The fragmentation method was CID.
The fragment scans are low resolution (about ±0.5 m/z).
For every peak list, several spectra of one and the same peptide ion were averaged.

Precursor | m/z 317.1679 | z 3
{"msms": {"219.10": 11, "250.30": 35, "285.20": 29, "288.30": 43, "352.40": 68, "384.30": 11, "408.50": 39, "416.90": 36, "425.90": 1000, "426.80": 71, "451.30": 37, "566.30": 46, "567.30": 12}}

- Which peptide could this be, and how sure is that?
  VFHDYLR
Certainty: high

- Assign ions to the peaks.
  250.30: b4++, 288.30: y2+, 352.40: y5++, 384.30: b3+, 416.90: y6-H2O++, 425.90: y6++, 451.30: y3+, 566.30: y4+, 567.30: y4+ 13C

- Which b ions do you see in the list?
  b3 and b4.